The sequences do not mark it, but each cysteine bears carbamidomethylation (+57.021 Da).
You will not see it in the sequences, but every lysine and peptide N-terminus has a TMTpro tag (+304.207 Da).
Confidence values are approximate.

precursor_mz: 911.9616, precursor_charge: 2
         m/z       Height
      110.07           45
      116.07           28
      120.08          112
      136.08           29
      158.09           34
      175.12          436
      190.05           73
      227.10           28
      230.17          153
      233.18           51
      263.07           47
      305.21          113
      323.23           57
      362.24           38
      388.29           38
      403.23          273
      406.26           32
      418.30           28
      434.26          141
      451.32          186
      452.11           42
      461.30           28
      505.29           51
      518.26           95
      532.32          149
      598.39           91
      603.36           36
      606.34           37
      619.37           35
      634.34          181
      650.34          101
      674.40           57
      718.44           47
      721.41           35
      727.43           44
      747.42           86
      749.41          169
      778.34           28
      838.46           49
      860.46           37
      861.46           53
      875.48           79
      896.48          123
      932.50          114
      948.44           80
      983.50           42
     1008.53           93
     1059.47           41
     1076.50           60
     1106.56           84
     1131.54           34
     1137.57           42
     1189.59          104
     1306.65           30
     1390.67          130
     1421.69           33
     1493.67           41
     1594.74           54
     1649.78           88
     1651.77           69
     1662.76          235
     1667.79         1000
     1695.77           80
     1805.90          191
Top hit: EAEIQGLMEDLDR
Match probability: 99%
PTMs: only the fixed ones
Molecular formula: C70[13C]7H128N18[15N]2O28S
Share of listed intensity explained: 32%
Backbone bonds with an ion: 10 of 12
Observed mass: 1821.909 Da
Order taken from the database: M8-E9, L11-D12
Fragment assignments: y1 175.12, y3 403.23, y4 518.26, y6 778.34, y8 948.44, y9 1076.50, y10 1189.59, b1 434.26, b2 505.29, b3 634.34, b4 747.42, b5 875.48, b6 932.50, y1-NH3 158.09, y9-NH3 1059.47, a1 406.26, a3 606.34, intact tag 305.21

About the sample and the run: Species sampled: Python bivittatus. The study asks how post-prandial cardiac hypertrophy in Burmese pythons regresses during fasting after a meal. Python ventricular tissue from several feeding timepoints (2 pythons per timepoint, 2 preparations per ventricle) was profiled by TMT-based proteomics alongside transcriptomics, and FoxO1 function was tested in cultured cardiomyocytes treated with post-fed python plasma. Sample details: material: heart ventricle tissue; mixed: pooled feeding timepoints (TMT multiplex). Proteins were proteolysed with trypsin. Measurements were performed with Q Exactive HF-X as the instrument. Peaks come from MaxQuant's processed lists, in which most multiply charged fragments are given as 1+.